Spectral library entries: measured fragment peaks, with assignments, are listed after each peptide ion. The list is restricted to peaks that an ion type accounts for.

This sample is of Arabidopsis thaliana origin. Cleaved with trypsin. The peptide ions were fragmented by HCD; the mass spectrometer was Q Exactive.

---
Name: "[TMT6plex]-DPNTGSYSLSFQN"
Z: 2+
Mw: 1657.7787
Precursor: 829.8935
masses: [120.080,133.060,136.075,207.112,230.169,235.107,243.107,244.093,261.119,276.134,345.196,556.288,657.337,714.357,715.372,773.402,783.383,801.393,936.461,964.454,965.457,1033.471,1051.484,1233.597]
heights: [100.0,14.4,63.7,50.4,87.0,13.7,68.5,33.0,24.8,21.0,90.2,13.9,14.7,28.0,19.0,21.7,29.9,57.4,23.1,20.9,23.2,29.4,45.6,19.5]
ion: ["immonium F","y1","immonium Y","internal SF-28","cleaved tag","internal SF","y2-18","y2-17","y2","internal FQ","b1","b3","b4","b5","b5 13C","a6","b6-18","b6","a7","b7","b7 13C","b8-18","b8","b10-18"]
P(correct): 99%

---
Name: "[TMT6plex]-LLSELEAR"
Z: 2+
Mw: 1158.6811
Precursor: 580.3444
masses: [112.086,157.108,158.091,159.093,175.118,229.127,230.169,243.132,246.155,315.257,330.164,343.253,456.336,488.281,525.355,543.364,571.345,644.412,654.402,672.411,704.354,757.498,785.494,817.435,886.532,887.520,914.536]
heights: [15.1,4.1,28.2,5.9,72.7,12.4,100.0,4.3,96.0,26.3,6.2,34.4,16.6,17.4,5.1,14.3,7.8,11.6,7.1,71.0,15.4,8.2,35.7,27.1,9.1,4.2,30.8]
ion: ["immonium R-17","y1-18","y1-17","y1-17 13C","y1","y2-17","cleaved tag","internal EL","y2","a1","internal LSE","b1","b2","y4","b3-18","b3","precursor-18^2+","a4","b4-18","b4","y6","a5","b5","y7","a6","a6 13C","b6"]
P(correct): 99%

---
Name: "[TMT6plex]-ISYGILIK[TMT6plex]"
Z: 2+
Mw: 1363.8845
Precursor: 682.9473
masses: [136.075,230.169,315.258,343.253,376.273,430.285,489.356,565.344,593.347,602.449,650.365,735.462,763.451,772.546,848.539,876.531,877.522,935.613,989.608,1022.637]
heights: [15.3,100.0,17.7,19.8,37.0,14.1,14.4,4.1,6.3,14.0,15.0,9.6,20.5,9.8,3.9,20.5,6.0,4.6,9.1,17.5]
ion: ["immonium Y","cleaved tag","a1","b1","y1","b2","y2","a3","b3","y3","b4","a5","b5","y5","a6","b6","b6 13C","y6","b7","y7"]
P(correct): 99%

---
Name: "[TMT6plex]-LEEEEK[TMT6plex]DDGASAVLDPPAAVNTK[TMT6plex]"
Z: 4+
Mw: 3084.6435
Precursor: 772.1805
masses: [230.173,240.137,266.155,337.193,376.281,465.292,472.306,477.331,513.819,514.321,574.356,591.376,601.358,666.366,690.447,723.885,724.382,752.399,752.898,753.410,761.485,787.920,822.430,822.923,831.440,831.935,866.949,867.448,916.486,916.978,917.487,929.578,930.594,1030.550]
heights: [55.0,21.4,27.5,22.3,37.7,12.6,8.5,26.8,53.2,63.5,17.2,100.0,8.6,15.6,53.2,29.6,39.5,9.5,16.3,17.7,16.6,11.7,15.4,30.3,15.8,27.9,32.0,60.7,17.1,32.7,43.5,20.8,22.6,22.9]
ion: ["cleaved tag","internal PAA","internal PPA","internal PPAA","y1","y7^2+","b2","y2","y8^2+","y8^2+ 13C","y3-17","y3","b3","b7^2+","y4","b8^2+","b8^2+ 13C","b9^2+","b9^2+ 13C","b9^2+ 13C2","y5","b10^2+","b11-18^2+","b11-17^2+","b11^2+","b11^2+ 13C","b12^2+","b12^2+ 13C","b13^2+","b13^2+ 13C","b13^2+ 13C2","y7","y7 13C","b15^2+"]
P(correct): 99%